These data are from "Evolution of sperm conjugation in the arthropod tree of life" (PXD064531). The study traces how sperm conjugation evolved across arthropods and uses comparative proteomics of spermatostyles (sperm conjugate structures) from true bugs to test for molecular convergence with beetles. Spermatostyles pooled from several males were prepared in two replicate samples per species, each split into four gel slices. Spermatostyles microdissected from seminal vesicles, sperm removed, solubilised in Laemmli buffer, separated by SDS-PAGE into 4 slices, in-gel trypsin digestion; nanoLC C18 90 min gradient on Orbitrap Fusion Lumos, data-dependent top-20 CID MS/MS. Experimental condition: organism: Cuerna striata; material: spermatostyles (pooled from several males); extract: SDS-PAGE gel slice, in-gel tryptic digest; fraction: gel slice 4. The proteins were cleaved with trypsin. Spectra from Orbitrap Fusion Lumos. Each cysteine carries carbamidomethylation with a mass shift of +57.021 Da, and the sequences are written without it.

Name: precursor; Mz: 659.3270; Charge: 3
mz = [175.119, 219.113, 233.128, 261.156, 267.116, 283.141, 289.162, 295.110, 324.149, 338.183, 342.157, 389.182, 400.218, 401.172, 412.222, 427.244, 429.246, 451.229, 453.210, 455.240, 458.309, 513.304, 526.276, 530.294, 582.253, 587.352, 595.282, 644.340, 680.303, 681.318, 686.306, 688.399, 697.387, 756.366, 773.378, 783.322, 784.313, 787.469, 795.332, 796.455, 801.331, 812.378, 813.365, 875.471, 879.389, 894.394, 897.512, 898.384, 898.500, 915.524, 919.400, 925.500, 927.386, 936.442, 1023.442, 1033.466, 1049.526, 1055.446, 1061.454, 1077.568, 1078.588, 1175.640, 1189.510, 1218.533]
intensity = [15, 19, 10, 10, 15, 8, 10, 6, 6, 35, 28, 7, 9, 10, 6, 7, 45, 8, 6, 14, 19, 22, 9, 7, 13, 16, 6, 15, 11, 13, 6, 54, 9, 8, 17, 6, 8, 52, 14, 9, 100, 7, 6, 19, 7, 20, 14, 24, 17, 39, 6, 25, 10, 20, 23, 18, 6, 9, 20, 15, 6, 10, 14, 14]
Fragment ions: y1+ +R 175.119, y4+ +AIV 458.309, y5+ +E 587.352, y6+ +T 688.399, y7+ +V 787.469, y8+ +Q 915.524, y9+ +Y 1078.588, y10+ +P 1175.640, b5+ 526.276, b6+ +C 686.306, b7+ +D 801.331, b7++ 401.172, b8+ +P 898.384, b9+ +Y 1061.454, b10+ +Q 1189.510, y8-H2O+ 897.512, y8-NH3+ 898.500, b7-H2O+ 783.322, b7-NH3+ 784.313, internal PYQ 389.182
Sequences that fit: {"RPASNCDPYQVTEAIVR": "firm, 99%"}
Calculated mass: 1974.9582 Da; Mass error: +0.5 ppm; Explained intensity: 43%; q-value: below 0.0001; Neutral mass: 1974.959 Da